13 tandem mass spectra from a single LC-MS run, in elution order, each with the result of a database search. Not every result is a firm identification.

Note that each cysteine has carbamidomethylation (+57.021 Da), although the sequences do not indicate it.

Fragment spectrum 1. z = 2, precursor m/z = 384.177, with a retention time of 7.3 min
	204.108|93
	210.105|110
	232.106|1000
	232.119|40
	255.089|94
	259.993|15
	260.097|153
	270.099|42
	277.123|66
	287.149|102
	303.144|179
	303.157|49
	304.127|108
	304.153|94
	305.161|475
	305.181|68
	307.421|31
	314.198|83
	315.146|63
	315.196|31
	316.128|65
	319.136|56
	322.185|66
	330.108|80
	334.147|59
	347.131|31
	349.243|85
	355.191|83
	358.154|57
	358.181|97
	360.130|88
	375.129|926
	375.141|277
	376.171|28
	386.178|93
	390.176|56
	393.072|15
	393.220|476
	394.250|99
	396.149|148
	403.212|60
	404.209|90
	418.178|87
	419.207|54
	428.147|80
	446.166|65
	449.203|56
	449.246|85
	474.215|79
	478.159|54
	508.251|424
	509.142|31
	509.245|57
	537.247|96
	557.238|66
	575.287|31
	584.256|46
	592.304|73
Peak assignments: no ion series assigned
Proposed sequence: no confident match

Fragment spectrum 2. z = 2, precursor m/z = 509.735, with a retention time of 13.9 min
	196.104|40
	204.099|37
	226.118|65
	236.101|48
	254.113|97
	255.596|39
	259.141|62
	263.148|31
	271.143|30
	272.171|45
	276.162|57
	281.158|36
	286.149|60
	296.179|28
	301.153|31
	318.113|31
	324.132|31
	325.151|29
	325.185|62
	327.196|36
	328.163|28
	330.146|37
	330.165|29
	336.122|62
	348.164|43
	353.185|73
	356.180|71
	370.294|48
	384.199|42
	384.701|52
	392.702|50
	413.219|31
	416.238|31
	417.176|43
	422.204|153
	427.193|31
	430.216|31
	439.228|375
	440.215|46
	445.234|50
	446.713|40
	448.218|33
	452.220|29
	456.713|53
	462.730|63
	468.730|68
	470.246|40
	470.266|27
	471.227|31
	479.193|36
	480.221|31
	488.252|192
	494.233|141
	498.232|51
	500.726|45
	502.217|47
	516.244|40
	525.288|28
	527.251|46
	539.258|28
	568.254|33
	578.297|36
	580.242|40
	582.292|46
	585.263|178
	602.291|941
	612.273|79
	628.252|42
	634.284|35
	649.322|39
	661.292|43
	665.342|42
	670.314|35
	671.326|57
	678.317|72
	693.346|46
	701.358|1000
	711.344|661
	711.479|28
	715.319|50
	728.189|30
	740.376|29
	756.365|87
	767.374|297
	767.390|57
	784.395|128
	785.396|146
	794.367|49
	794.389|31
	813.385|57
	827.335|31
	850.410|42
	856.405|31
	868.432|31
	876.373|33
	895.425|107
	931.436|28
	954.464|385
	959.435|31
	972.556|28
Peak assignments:
ion	m/z
y(2)+ +TR	276.162
y(3)+ +Y	439.228
y(4)+ +Y	602.291
y(6)+ +FT	850.410
b(4)+	417.176
b(5)+ +Y	580.242
y(2)-NH3+	259.141
y(3)-NH3+	422.204
y(4)-NH3+	585.263
b(7)-NH3+	827.335
p-H2O++	500.726
Proposed sequence: [Gln->pyro-Glu]-QGFTYYTR
How sure: tentative, 40%

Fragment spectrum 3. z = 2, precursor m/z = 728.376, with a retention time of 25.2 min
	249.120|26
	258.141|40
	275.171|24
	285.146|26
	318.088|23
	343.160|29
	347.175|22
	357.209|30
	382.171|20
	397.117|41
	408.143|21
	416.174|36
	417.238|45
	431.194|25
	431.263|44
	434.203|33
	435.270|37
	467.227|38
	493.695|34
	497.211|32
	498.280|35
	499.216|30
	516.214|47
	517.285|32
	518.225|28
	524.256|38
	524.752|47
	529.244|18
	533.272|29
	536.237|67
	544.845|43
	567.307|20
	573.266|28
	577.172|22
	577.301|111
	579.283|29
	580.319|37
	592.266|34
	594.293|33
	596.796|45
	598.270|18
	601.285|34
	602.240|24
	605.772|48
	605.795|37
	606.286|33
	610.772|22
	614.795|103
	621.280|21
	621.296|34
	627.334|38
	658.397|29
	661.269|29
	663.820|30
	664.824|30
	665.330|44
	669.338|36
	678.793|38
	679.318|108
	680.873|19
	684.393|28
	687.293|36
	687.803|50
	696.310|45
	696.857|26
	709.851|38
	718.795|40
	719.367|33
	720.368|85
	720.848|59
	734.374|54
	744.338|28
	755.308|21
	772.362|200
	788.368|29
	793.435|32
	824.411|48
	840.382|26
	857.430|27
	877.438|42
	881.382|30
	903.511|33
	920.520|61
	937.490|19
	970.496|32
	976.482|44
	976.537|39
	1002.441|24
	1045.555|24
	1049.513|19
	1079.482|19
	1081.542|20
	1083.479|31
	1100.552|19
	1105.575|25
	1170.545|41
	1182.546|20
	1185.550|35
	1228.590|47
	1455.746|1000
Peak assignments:
ion	m/z
y(4)+	536.237
y(6)+ +HV	772.362
y(8)+ +VV	970.496
y(10)+ +EE	1228.590
y(10)++	614.795
b(3)+ +KVE	357.209
b(6)+ +EVV	684.393
b(8)+ +HV	920.520
y(2)-H2O+	258.141
y(4)-H2O+	518.225
y(9)-H2O+	1081.542
y(10)-H2O++	605.795
y(10)-NH3++	606.286
b(5)-H2O+	567.307
b(9)-H2O++	517.285
p-H2O++	719.367
p+	1455.746
Proposed sequence: KVEEVVHVMEEK
How sure: fairly confident, 90%

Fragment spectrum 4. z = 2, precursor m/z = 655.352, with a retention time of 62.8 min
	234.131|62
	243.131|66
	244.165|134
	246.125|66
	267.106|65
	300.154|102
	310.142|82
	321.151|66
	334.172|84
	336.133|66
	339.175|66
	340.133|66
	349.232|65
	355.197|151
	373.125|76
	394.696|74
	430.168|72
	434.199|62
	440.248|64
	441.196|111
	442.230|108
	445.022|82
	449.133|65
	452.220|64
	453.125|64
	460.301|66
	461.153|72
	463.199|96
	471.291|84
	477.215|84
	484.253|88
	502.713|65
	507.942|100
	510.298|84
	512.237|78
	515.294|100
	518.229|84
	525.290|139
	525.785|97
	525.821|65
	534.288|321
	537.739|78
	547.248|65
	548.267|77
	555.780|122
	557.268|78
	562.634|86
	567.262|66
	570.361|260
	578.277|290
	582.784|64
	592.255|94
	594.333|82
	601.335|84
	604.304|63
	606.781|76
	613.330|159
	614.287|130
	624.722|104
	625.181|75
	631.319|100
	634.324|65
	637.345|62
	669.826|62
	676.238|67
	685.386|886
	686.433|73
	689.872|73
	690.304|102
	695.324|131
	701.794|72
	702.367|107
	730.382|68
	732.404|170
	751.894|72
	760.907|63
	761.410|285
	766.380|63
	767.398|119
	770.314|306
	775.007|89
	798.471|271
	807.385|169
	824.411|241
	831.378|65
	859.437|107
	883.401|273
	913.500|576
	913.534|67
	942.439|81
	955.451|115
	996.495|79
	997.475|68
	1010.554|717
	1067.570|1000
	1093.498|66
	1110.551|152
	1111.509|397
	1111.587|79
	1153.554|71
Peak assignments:
ion	m/z
y(2)+ +PK	244.165
y(4)+ +NL	471.291
y(5)+ +V	570.361
y(6)+ +D	685.386
y(7)+ +I	798.471
y(8)+ +D	913.500
y(9)+ +P	1010.554
y(10)+ +G	1067.570
y(10)++	534.288
b(2)+ +LE	243.131
b(3)+ +G	300.154
b(5)+ +PD	512.237
y(10)-H2O++	525.290
PDID internal	441.196
IDVN internal	442.230
Proposed sequence: LEGPDIDVNLPK
How sure: fairly confident, 95%

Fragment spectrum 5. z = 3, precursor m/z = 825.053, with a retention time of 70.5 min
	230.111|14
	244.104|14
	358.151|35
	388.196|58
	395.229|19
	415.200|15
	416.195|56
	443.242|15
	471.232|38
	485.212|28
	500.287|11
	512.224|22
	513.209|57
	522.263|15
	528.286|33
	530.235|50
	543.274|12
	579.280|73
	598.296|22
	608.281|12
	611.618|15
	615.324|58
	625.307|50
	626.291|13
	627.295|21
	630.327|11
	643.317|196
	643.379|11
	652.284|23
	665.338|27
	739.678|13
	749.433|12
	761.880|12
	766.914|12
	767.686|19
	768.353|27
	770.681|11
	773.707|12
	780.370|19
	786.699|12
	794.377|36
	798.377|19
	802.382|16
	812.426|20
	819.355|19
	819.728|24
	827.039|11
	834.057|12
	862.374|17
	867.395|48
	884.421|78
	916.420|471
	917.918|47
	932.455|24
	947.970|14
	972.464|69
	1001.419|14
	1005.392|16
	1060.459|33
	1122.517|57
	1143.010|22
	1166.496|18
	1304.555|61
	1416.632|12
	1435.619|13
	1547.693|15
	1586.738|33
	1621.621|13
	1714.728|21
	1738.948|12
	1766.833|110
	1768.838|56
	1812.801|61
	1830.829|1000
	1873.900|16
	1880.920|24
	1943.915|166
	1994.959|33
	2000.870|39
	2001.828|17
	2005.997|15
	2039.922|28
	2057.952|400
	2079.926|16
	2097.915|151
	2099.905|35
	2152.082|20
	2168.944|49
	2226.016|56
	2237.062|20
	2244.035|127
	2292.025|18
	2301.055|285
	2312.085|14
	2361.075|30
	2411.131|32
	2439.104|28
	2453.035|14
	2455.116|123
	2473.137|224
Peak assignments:
ion	m/z
y(16)++	867.395
y(17)+ +P	1830.829
y(18)+ +I	1943.915
y(18)++	972.464
y(19)+ +N	2057.952
y(20)+ +W	2244.035
y(20)++	1122.517
y(21)+ +G	2301.055
y(21)+++	767.686
b(3)+ +TAG	230.111
b(4)+ +W	416.195
b(5)+ +N	530.235
b(6)+ +I	643.317
y(17)-H2O+	1812.801
y(19)-H2O+	2039.922
y(20)-H2O+	2226.016
b(5)-H2O+	512.224
b(5)-NH3+	513.209
b(6)-H2O+	625.307
b(6)-NH3+	626.291
a(4)+	388.196
a(6)+	615.324
p+	2473.137
GWN internal	358.151
Proposed sequence: TAGWNIPLGYLIDSGMMSAMGCK
How sure: leaning, 80%

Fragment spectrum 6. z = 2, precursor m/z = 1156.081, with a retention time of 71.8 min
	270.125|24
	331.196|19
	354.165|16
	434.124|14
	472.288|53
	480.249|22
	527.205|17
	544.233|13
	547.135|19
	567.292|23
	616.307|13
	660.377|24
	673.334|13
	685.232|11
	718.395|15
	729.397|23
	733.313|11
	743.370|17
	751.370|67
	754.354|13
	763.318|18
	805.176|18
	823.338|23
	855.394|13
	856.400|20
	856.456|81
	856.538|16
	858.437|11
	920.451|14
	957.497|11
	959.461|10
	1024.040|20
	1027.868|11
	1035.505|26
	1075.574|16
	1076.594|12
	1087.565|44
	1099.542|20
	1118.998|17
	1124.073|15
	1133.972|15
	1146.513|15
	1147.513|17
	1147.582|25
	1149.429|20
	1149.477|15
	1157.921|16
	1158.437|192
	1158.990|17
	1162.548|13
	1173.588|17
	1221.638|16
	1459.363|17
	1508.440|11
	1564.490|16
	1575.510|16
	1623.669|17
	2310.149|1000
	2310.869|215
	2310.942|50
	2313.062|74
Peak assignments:
ion	m/z
y(4)+	472.288
y(6)+ +M[Oxidation]V	718.395
y(8)+ +SD	920.451
y(20)++	1035.505
y(21)++ +Q	1099.542
b(8)+	743.370
b(9)+ +I	856.456
y(9)-CH4SO+	957.497
b(12)-H2O+	1173.588
p-NH3++	1147.582
Proposed sequence: LQGTGSQAISFTVTSDM[Oxidation]VPSIR
How sure: fairly confident, 90%

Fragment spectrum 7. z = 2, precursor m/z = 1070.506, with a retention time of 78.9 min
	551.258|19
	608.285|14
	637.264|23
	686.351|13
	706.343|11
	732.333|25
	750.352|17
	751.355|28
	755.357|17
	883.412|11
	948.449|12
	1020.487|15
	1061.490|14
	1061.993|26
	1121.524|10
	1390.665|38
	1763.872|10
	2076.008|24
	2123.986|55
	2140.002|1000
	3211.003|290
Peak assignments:
ion	m/z
y(5)+	551.258
y(11)+	1121.524
y(14)+ +PTA	1390.665
y(17)+ +IM[Oxidation]L	1763.872
b(6)+	637.264
b(7)+ +L	750.352
b(9)+ +PT	948.449
b(7)-CH4SO+	686.351
b(7)-H2O+	732.333
p-H2O++	1061.490
p-NH3++	1061.993
p+	2140.002
Proposed sequence: MGTSIM[Oxidation]LPTAGGDLDISSAMR
How sure: leaning, 80%
Close rivals: M[Oxidation]GTSIMLPTAGGDLDISSAMR (doubtful, 10%)

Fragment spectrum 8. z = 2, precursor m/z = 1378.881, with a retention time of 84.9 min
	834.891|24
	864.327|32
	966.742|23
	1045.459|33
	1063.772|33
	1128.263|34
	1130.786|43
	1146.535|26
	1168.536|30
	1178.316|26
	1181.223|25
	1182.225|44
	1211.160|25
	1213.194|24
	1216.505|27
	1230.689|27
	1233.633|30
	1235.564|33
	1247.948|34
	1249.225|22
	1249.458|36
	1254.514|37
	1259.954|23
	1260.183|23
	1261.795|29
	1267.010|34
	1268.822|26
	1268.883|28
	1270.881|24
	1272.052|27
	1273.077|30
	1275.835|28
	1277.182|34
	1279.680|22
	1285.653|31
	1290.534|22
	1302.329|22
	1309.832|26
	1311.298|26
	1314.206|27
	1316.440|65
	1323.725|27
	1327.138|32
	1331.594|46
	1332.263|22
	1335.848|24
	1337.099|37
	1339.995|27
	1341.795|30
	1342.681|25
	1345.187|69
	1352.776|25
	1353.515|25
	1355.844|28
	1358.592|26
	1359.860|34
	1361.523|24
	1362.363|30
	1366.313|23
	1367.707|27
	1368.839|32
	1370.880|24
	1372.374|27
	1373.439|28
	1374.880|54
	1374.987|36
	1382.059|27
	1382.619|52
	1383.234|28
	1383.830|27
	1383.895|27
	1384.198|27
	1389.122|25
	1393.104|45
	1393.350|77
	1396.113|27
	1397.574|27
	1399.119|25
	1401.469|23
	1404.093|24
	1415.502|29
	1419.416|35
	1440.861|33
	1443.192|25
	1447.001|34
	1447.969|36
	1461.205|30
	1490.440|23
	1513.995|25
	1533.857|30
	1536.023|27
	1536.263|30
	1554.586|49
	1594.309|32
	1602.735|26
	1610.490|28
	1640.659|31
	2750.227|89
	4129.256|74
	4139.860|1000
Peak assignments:
ion	m/z
b(13)+	1359.860
Proposed sequence: IPITTLAPVLLLNLLYAVGPVLLALR
How sure: tentative, 60%

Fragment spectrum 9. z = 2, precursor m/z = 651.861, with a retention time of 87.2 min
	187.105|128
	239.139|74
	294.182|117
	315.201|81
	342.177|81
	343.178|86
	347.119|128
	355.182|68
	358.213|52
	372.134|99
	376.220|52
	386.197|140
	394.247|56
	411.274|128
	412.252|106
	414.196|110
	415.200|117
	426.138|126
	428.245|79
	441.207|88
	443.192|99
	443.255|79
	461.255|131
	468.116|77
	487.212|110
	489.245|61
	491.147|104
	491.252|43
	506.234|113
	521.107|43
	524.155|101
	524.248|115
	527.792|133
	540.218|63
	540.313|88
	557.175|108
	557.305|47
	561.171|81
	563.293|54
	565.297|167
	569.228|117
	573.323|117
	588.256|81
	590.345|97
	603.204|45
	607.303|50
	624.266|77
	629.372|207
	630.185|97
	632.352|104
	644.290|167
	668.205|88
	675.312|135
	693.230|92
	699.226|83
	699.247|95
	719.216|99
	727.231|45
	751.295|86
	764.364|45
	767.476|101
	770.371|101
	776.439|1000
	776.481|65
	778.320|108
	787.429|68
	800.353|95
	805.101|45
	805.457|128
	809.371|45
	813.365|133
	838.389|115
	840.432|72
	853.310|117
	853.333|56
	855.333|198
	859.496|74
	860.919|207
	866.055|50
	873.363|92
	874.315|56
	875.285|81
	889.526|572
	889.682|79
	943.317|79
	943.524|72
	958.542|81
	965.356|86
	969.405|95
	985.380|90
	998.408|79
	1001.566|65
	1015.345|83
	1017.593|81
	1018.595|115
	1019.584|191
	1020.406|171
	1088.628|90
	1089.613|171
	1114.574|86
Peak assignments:
ion	m/z
y(5)+	629.372
y(6)+ +F	776.439
y(7)+ +I	889.526
y(8)+ +Q	1017.593
y(9)+ +A	1088.628
b(4)+	414.196
b(7)-H2O+	770.371
a(2)+	187.105
NNI internal	342.177
VAQI internal	412.252
IFNN internal	489.245
Proposed sequence: DVAQIFNNILR
How sure: fairly confident, 90%

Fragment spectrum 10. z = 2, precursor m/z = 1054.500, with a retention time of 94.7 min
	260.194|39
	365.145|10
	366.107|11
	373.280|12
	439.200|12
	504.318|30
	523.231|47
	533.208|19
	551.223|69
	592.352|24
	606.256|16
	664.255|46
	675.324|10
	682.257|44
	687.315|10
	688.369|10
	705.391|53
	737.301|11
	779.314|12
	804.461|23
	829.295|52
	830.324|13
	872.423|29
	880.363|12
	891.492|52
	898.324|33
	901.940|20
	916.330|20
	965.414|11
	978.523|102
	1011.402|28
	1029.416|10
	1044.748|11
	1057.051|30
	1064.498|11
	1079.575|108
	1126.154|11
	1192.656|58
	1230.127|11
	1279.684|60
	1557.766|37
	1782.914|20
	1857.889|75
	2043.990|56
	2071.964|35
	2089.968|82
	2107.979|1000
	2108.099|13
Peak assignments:
ion	m/z
y(2)+ +LK	260.194
y(3)+ +L	373.280
y(4)+ +M	504.318
y(6)+ +NS	705.391
y(7)+ +V	804.461
y(8)+ +S	891.492
y(9)+ +S	978.523
y(10)+ +T	1079.575
y(11)+ +L	1192.656
y(12)+ +S	1279.684
y(14)+ +MM[Oxidation]	1557.766
y(15)++ +W	872.423
y(17)+ +GG	1857.889
b(4)+	365.145
b(5)+ +W	551.223
b(6)+ +M	682.257
b(7)+ +M[Oxidation]	829.295
b(8)+ +S	916.330
b(9)+ +L	1029.416
y(6)-NH3+	688.369
b(5)-H2O+	533.208
b(6)-H2O+	664.255
b(8)-H2O+	898.324
b(9)-CH4SO+	965.414
b(9)-H2O+	1011.402
a(5)+	523.231
p+	2107.979
Proposed sequence: SYGGWMM[Oxidation]SLTSSVNSMLLK
How sure: fairly confident, 95%

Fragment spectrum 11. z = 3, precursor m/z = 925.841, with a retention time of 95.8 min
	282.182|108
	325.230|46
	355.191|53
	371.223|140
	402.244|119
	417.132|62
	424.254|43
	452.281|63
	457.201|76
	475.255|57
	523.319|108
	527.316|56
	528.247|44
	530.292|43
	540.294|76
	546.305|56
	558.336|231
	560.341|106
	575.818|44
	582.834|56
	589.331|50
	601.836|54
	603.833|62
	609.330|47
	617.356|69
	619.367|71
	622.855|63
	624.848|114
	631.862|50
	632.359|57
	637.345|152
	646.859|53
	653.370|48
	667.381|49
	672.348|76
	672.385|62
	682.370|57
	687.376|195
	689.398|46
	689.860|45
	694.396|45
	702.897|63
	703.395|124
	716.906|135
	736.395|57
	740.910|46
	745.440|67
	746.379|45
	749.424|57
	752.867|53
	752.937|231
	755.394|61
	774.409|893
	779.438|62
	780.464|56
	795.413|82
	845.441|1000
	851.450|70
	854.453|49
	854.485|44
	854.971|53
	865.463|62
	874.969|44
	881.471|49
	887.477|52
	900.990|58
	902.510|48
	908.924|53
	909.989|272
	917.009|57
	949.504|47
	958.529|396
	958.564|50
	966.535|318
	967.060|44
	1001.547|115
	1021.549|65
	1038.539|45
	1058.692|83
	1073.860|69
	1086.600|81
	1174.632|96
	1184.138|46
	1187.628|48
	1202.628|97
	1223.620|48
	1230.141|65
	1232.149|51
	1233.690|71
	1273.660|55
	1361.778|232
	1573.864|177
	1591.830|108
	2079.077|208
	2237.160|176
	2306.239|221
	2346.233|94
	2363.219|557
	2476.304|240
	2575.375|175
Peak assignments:
ion	m/z
y(3)+ +NIR	402.244
y(5)+ +GV	558.336
y(6)+ +E	687.376
y(7)+ +S	774.409
y(8)+ +A	845.441
y(9)+ +L	958.529
y(13)++	672.348
y(20)+	2079.077
y(24)+	2363.219
y(25)+ +I	2476.304
y(26)+ +V	2575.375
b(12)++	589.331
b(13)++ +A	624.848
b(14)+ +L	1361.778
b(15)++ +A	716.906
b(21)++	1001.547
b(25)++	1187.628
y(15)-H2O++	755.394
y(25)-NH3++	1230.141
b(3)-H2O+	282.182
b(5)-H2O+	452.281
b(6)-H2O+	523.319
b(9)-H2O+	780.464
b(14)-H2O++	672.385
Proposed sequence: VTVIGAGVTLHEALAAADQLASEGVNIR
How sure: confident, 99%

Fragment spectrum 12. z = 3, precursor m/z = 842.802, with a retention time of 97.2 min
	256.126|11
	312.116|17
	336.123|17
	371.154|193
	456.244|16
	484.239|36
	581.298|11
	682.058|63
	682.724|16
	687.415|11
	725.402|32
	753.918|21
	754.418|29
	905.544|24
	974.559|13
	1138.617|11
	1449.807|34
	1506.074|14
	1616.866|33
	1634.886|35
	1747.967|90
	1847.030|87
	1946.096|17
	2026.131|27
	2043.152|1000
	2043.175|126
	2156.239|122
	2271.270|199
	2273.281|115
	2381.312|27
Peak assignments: no ion series assigned
Proposed sequence: none found

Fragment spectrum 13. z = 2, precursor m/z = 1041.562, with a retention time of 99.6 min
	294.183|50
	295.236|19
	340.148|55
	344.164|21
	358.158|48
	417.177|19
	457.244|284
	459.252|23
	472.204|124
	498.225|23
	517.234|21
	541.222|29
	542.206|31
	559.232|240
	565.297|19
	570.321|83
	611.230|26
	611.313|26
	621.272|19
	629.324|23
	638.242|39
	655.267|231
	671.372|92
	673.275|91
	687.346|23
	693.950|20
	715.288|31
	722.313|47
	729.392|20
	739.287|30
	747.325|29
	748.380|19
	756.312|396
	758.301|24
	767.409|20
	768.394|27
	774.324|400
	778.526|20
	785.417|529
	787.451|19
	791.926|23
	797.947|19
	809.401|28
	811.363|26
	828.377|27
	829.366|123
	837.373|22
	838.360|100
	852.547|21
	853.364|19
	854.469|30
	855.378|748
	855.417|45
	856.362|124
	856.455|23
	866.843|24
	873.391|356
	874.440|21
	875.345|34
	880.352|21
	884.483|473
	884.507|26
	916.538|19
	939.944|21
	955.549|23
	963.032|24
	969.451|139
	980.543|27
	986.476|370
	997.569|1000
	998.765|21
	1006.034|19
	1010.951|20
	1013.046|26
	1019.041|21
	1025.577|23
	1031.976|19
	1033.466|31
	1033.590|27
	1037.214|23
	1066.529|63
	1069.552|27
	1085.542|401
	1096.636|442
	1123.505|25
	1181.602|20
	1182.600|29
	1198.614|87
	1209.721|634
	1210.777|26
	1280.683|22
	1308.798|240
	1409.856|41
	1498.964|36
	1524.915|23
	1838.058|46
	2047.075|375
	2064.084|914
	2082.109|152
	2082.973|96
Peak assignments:
ion	m/z
y(8)+	884.483
y(9)+ +L	997.569
y(10)+ +V	1096.636
b(8)+	986.476
b(9)+ +V	1085.542
b(10)+ +L	1198.614
y(9)-NH3+	980.543
b(8)-NH3+	969.451
b(10)-NH3+	1181.602
p+	2082.109
EEV-H2O internal	340.148
EEV internal	358.158
b(10)-NH3+ iso1	1182.600
Proposed sequence: EVLRETEEVLLAPLEEGR
How sure: doubtful, 35%

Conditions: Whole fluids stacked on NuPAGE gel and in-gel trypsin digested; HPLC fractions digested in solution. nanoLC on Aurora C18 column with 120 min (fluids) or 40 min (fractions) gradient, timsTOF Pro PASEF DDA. The protease here was trypsin. Analysis was carried out on timsTOF Pro.